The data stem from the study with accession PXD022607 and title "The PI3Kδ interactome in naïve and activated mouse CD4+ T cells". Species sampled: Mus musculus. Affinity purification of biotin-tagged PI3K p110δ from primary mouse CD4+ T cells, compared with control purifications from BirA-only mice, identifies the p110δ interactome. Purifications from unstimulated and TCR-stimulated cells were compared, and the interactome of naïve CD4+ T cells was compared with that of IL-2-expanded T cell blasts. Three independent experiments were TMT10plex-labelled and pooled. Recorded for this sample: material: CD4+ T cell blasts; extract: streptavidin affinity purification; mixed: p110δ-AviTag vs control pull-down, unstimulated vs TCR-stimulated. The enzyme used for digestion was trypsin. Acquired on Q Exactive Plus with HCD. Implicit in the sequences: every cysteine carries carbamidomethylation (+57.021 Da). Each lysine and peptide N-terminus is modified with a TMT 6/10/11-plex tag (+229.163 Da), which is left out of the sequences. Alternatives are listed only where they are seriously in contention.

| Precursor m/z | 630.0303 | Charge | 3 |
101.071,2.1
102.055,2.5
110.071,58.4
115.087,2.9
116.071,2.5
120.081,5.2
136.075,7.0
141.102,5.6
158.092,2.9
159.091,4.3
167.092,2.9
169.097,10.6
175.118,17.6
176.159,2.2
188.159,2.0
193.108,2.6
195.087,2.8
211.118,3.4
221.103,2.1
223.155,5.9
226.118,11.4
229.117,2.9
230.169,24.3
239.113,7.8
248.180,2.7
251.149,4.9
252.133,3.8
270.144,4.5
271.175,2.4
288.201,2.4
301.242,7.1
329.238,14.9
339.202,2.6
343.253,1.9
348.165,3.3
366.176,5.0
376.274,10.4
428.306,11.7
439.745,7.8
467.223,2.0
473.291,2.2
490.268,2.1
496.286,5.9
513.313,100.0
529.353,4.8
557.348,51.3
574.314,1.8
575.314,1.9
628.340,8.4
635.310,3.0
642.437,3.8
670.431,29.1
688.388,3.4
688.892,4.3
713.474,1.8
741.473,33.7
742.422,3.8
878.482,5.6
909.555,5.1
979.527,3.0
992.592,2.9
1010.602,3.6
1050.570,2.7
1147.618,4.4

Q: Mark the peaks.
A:
y1 +R: 175.118
y2 +L: 288.201
y4 +PQ: 513.313
y5 +D: 628.340
y7 +HL: 878.482
y7^2: 439.745
y8 +T: 979.527
y8^2: 490.268
y9 +A: 1050.570
y10 +P: 1147.618
y10^2: 574.314
b1 +V: 329.238
b2 +V: 428.306
b3 +E: 557.348
b4 +I: 670.431
b5 +A: 741.473
b7 +PA: 909.555
b8 +T: 1010.602
b11^2 +HLD: 688.388
y1-NH3: 158.092
y2-NH3: 271.175
y4-NH3: 496.286
b8-H2O: 992.592
a1: 301.242
a3: 529.353
a4: 642.437
a5: 713.474
int. AP-CO: 141.102
int. AP: 169.097
int. TH-CO: 211.118
int. TH-H2O: 221.103
int. HL-CO: 223.155
int. PQ: 226.118
int. VE: 229.117
int. TH: 239.113
int. HL: 251.149
int. PAT-H2O: 252.133
int. PAT: 270.144
int. PQL: 339.202
int. HLD: 366.176
int. THLD: 467.223
int. PATHLD: 635.310
imm. Q: 101.071
imm. E: 102.055
imm. H: 110.071
intact tag: 230.169
b11^2 13C: 688.892

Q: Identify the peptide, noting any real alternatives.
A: VVEIAPATHLDPQLR (almost certain)

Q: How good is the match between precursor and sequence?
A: Calculation gives m/z 630.0333, hence an error of -4.8 ppm.

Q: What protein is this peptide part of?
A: Pyruvate carboxylase, mitochondrial (Pc, Q05920), residues 274 to 288 (shared; other genes: 1).